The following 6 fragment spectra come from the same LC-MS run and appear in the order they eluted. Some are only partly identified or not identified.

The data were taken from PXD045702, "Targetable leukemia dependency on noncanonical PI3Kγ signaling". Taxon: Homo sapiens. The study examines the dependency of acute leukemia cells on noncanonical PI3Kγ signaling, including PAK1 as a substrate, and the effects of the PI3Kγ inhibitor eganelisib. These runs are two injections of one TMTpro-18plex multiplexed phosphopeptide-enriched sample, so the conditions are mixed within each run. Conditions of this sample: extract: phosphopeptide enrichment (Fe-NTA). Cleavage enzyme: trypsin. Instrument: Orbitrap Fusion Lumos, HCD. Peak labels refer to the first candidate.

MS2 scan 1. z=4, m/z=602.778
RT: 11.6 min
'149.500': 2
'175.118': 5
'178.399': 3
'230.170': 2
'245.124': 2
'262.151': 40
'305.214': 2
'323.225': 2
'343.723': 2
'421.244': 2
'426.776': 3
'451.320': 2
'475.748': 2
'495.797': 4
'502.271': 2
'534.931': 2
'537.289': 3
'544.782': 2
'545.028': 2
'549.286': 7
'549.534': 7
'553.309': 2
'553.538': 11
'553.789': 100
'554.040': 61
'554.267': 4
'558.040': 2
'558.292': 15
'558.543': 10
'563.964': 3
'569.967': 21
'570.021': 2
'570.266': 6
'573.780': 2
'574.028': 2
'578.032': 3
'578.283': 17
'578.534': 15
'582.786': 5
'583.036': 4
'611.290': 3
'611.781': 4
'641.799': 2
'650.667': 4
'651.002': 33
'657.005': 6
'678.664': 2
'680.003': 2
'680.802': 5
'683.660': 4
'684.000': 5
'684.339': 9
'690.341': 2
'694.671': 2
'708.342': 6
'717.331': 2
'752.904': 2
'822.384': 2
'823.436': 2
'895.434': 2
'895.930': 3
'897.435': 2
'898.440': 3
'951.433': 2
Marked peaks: y1 (175.118); y2-NH3 (245.124); y2 (262.151); cleaved tag (305.214); b2^2 (426.776); b4-H3PO4^2 (544.782); y9^2 (554.267); precursor-H3PO4^4 (578.283); precursor-H3PO4^4+i (578.534); y5 (611.290); y10^2 (611.781); y6 (708.342); y7 (822.384); y8 (951.433)
Best hit: [TMTpro]-K[TMTpro]DS[Phospho]S[Phospho]DRENPPHDSR
Conf.: 99%
Calculated monoisotopic mass: 2407.0816 Da; Protein's organism: Homo sapiens

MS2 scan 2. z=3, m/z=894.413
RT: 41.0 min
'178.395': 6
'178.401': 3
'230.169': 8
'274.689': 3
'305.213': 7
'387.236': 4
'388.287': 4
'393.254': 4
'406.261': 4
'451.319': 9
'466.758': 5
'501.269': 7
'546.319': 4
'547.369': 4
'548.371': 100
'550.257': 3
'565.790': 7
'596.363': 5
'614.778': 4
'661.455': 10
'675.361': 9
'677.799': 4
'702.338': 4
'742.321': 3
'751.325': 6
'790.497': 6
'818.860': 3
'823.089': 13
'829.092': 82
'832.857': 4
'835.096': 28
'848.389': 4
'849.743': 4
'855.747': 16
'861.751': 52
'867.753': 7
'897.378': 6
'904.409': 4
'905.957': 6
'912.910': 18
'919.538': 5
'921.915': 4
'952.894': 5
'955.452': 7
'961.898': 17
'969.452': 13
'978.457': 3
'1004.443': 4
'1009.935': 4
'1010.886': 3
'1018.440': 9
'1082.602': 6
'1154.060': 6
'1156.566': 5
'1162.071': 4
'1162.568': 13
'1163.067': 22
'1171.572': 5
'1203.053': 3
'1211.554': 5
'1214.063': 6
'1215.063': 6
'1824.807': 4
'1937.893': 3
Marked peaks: y2^2 (274.689); cleaved tag (305.213); y4-NH3^2 (387.236); b1 (406.261); y1 (451.319); b6-H3PO4^2 (466.758); b3-H3PO4 (546.319); y2 (548.371); b7-H3PO4^2 (550.257); b8-H3PO4^2 (614.778); y3 (661.455); b4-H3PO4 (675.361); b11-H3PO4^2 (751.325); y4 (790.497); b12-H3PO4^2 (832.857); precursor-H3PO4^3 (861.751); b13-H3PO4^2 (897.378); y13-H3PO4^2 (905.957); y5 (919.538); b14-H3PO4^2 (961.898); b14^2 (1010.886); b15-H3PO4^2 (1018.440); y6 (1082.602)
Best hit: [TMTpro]-TAS[Phospho]ETRS[Phospho]EGSEYEEIPK[TMTpro]
Conf.: 90%
Calculated monoisotopic mass: 2680.2167 Da; Protein's organism: Homo sapiens

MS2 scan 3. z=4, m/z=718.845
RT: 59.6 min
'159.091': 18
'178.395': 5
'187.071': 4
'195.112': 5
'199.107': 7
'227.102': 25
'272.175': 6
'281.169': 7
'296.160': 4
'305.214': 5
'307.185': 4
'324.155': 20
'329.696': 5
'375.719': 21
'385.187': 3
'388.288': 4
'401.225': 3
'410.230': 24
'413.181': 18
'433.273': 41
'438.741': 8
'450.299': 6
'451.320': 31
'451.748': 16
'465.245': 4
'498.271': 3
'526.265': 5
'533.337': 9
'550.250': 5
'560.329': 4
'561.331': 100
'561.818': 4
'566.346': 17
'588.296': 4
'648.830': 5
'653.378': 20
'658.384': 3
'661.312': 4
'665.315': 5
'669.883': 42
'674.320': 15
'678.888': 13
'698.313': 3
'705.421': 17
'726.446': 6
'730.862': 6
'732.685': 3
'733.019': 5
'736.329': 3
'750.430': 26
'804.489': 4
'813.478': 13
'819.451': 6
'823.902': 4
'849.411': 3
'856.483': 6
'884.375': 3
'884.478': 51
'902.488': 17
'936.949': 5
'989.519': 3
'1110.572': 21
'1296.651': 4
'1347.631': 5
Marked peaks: W immonium (159.091); internal GE (187.071); internal PP (195.112); internal PE-CO (199.107); internal PE (227.102); cleaved tag (305.214); internal PPE (324.155); y4^2 (375.719); y5-H3PO4^2 (410.230); internal PEW (413.181); b1 (433.273); y1 (451.320); internal PEWI (526.265); a2 (533.337); internal PPEPE (550.250); b2 (561.331); y2 (566.346); y3 (653.378); b3 (658.384); internal PEWIGD (698.313); internal PPEPEW (736.329); y4 (750.430); y5-H3PO4 (819.451); a5 (856.483); b5 (884.478); b7 (1110.572); b8 (1296.651)
Best hit: [TMTpro]-QQPPEPEWIGDGESTS[Phospho]PSDK[TMTpro]
Conf.: 98%
Calculated monoisotopic mass: 2871.3461 Da; Protein's organism: Homo sapiens

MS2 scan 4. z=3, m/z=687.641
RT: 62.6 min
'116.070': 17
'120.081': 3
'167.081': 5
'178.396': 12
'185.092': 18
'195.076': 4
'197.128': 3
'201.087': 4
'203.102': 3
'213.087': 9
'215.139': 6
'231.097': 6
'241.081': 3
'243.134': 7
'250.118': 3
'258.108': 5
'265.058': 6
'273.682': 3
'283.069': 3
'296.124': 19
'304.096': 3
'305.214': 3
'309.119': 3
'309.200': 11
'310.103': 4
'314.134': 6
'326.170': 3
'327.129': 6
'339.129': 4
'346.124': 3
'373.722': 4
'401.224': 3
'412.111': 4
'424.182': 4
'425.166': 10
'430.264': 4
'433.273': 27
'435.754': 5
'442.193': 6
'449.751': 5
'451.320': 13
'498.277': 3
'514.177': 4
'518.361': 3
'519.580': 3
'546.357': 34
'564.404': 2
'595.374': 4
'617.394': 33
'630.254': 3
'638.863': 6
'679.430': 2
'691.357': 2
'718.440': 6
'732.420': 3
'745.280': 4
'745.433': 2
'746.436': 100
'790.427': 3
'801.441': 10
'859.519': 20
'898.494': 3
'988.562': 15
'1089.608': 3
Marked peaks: y1 (116.070); y2-H3PO4 (185.092); internal AE (201.087); internal ET-CO (203.102); internal ET-H2O (213.087); internal EL-CO (215.139); internal ET (231.097); internal EL (243.134); internal QE (258.108); y2-H2O (265.058); y2 (283.069); internal DGM (304.096); cleaved tag (305.214); y3-H3PO4 (314.134); internal TED (346.124); y3 (412.111); b1 (433.273); y4-H3PO4 (442.193); a2 (518.361); b2 (546.357); b3 (617.394); y6-H3PO4 (630.254); a4 (718.440); y7-H3PO4 (745.280); b4 (746.436); b5 (859.519); b6 (988.562); b7 (1089.608)
Best hit: [TMTpro]-QLAELETEDGMQES[Phospho]P
Conf.: 99%
Calculated monoisotopic mass: 2059.8982 Da; Protein's organism: Homo sapiens

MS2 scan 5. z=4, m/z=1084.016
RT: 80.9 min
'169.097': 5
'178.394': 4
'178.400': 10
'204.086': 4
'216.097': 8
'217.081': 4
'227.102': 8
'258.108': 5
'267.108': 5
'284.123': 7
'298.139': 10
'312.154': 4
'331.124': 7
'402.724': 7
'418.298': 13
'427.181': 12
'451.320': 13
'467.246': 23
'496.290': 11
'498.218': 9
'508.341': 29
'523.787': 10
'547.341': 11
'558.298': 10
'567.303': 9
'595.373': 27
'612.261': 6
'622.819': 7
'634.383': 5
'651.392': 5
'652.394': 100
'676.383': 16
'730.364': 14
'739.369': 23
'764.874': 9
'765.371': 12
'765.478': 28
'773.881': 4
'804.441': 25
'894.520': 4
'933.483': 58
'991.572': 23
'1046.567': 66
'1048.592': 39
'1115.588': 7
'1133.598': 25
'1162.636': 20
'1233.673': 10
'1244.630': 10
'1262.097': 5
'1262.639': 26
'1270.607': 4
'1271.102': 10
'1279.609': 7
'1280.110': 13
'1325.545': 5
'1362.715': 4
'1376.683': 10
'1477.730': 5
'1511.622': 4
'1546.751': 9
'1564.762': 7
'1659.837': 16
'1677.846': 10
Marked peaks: internal PA (169.097); internal NT (216.097); internal SE (217.081); internal PE (227.102); internal EQ (258.108); internal GPE (284.123); internal PAE (298.139); internal SEN (331.124); b1 (418.298); internal PAEE (427.181); y1 (451.320); y7^2 (496.290); internal PAEEA (498.218); y2 (508.341); b2 (547.341); y3 (595.373); internal PAEEAN (612.261); y4-H2O (634.383); y4 (652.394); b3 (676.383); y5 (765.478); b4 (804.441); y6 (894.520); b5 (933.483); y7 (991.572); b6 (1046.567); y8 (1048.592); b7-H2O (1115.588); b7 (1133.598); y9 (1162.636); y10 (1233.673); b8-H2O (1244.630); b8 (1262.639); y23-H3PO4^2 (1279.609); y23-H3PO4^2+i (1280.110); y11 (1362.715); b9 (1376.683); b10 (1477.730); b11-H2O (1546.751); b11 (1564.762); b12-H2O (1659.837); b12 (1677.846)
Best hit: [TMTpro]-IEEQELSENTSLPAEEANGS[Phospho]LSEEEANGPELGSGK[TMTpro]
Conf.: 50%
Next best: [TMTpro]-IEEQELSENTSLPAEEANGSLS[Phospho]EEEANGPELGSGK[TMTpro] (confidence 45%)
Protein's organism: Homo sapiens

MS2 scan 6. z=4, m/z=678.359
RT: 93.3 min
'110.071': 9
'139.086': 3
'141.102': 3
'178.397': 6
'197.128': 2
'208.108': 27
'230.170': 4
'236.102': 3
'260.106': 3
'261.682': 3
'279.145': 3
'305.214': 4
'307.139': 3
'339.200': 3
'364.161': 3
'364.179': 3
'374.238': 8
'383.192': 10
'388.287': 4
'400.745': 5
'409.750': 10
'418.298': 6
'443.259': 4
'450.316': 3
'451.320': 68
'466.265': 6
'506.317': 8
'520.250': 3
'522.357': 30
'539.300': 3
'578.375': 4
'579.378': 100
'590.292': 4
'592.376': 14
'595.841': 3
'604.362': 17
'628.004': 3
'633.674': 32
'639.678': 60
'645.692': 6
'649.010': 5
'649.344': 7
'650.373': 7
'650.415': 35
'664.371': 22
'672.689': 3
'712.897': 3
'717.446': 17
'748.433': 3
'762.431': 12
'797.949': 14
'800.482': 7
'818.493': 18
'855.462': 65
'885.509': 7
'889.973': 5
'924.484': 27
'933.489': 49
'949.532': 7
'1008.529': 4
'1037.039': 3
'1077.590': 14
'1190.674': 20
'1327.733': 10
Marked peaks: H immonium (110.071); internal PV (197.128); internal MQ (260.106); y2^2 (261.682); cleaved tag (305.214); y5^2 (374.238); internal PVAD (383.192); b1 (418.298); y1 (451.320); y2 (522.357); y3 (579.378); b3 (604.362); y4 (650.415); b9^2 (664.371); b10^2 (712.897); b4 (717.446); b11^2 (762.431); b12^2 (797.949); b5-H2O (800.482); b5 (818.493); b13^2 (855.462); b14-H2O^2 (889.973); b15-H3PO4^2 (933.489); b6 (949.532); b7 (1077.590); b8 (1190.674); b9 (1327.733)
Best hit: [TMTpro]-LGELTMQLHPVADSS[Phospho]PAGAK[TMTpro]
Conf.: 55%
Next best: [TMTpro]-LGELTMQLHPVADS[Phospho]SPAGAK[TMTpro] (confidence 45%)
Protein's organism: Homo sapiens